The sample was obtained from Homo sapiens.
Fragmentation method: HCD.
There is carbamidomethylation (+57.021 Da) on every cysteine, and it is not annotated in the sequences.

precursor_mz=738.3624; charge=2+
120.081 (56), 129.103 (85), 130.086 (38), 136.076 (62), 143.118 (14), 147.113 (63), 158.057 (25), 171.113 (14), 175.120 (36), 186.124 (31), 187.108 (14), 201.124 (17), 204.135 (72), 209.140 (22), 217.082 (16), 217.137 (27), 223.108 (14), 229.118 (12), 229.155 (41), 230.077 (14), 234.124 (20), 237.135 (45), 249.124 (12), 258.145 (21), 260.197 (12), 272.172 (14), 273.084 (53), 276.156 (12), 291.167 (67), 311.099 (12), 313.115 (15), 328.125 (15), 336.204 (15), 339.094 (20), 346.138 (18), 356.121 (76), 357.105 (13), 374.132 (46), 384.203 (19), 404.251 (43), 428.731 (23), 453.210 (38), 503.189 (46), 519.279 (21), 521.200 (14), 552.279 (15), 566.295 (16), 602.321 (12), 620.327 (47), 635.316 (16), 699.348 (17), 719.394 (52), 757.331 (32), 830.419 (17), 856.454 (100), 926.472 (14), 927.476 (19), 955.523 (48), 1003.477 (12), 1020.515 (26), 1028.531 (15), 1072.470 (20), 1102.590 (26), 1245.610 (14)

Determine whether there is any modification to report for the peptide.
Reportable modification: yes; carbamylation on the N-terminus.

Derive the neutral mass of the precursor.
1474.710 Da, obtained as 2 × (m/z − 1.00728).

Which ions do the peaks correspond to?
[(147.113, "y1"), (204.135, "y2"), (291.167, "y3"), (404.251, "y4"), (519.279, "y5"), (620.327, "y6"), (719.394, "y7"), (856.454, "y8"), (428.731, "y8^2"), (955.523, "y9"), (1102.590, "y10"), (602.321, "y11^2"), (158.057, "b1"), (273.084, "b2"), (374.132, "b3"), (521.200, "b4"), (757.331, "b6"), (1072.470, "b9"), (129.103, "y1-H2O"), (130.086, "y1-NH3"), (186.124, "y2-H2O"), (187.108, "y2-NH3"), (356.121, "b3-H2O"), (357.105, "b3-NH3"), (503.189, "b4-H2O"), (346.138, "a3"), (201.124, "internal-VT"), (209.140, "internal-VH-CO"), (217.082, "internal-DT"), (229.118, "internal-DL"), (237.135, "internal-VH"), (249.124, "internal-TF"), (258.145, "internal-LSG"), (336.204, "internal-VHV"), (384.203, "internal-FVH"), (453.210, "internal-HVTD"), (120.081, "imm. F")]

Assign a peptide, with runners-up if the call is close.
1. (carb)-NDTFVHVTDLSGK (confidence 99%)

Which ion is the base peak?
The ion y8 gives the peak at m/z 856.454; it corresponds to the last 8 residues (HVTDLSGK), charge 1+.

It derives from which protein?
Small ribosomal subunit protein uS11 (RPS14, P62263), residues 38 to 50.

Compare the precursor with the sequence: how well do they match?
The deviation from the calculated m/z of 738.3599 is +3.4 ppm.

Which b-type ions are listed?
b1, b2, b3, b4, b6 and b9.